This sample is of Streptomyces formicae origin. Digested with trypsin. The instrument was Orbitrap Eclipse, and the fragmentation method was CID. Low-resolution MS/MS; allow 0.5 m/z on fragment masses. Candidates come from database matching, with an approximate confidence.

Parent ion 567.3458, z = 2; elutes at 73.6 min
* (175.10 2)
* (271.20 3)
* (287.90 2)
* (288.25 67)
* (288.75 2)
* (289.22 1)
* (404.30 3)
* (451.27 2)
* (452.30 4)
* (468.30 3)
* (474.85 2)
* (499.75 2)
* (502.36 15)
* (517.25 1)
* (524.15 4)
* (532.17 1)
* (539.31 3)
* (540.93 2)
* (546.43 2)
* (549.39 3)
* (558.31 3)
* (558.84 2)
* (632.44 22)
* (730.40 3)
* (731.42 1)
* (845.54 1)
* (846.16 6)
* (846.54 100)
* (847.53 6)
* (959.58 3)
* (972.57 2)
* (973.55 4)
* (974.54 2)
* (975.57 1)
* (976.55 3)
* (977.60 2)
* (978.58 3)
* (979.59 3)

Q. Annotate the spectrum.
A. 175.10 is y1, 288.25 is y2, 502.36 is y4, 730.40 is y6, 404.30 is b1, 632.44 is b3, 846.54 is b5, 959.58 is b6, 271.20 is y2-NH3, 558.31 is prec-H2O(2+), 847.53 is b5 M+1

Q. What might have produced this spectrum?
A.
#1 [TMTpro]-VLDVDLR | 0.99

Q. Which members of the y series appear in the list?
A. y1, y2, y4 and y6.

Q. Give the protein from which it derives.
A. Phosphodiester glycosidase domain-containing protein (KY5_0768, A0A291Q2S0), residues 77 to 83.